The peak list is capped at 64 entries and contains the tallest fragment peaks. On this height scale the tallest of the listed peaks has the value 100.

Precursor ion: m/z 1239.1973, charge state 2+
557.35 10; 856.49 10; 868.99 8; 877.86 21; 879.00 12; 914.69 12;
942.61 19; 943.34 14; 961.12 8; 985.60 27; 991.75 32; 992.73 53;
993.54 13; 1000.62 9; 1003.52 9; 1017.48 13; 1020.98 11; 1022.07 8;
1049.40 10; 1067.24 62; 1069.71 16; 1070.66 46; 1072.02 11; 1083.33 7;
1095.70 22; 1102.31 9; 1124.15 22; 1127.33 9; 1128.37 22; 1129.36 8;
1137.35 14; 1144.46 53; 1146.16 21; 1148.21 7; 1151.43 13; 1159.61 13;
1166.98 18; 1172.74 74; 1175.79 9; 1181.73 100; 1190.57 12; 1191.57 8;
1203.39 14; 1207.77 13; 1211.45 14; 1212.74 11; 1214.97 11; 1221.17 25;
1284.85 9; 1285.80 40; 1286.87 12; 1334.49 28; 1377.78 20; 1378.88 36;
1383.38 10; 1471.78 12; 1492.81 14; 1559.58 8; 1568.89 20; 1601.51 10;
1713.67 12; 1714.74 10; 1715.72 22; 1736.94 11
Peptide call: [+229.1629]-IVDLGEEPEK[+229.1629]PAPSLVGTAP (99%)
Monoisotopic mass: 2476.3831 Da | Precursor error: -1.2 ppm | Backbone bonds with an ion: 7 of 19 | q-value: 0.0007
Ions assigned: 557.35 y6 or b3 | 856.49 b6 | 868.99 b12^2+ | 961.12 y17^2+ or b14^2+ | 985.60 b7 | 1067.24 b16^2+ | 1181.73 b19^2+ | 1211.45 b9 | 1377.78 y12-18 | 1492.81 y13 | 1568.89 b10 | 1736.94 b12

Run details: The sample was prepared from Homo sapiens. Digestion enzyme: trypsin. For these measurements the instrument was Orbitrap Fusion Lumos and fragmentation was done by CID. Fragments were measured at unit resolution, so match them within 0.5 m/z.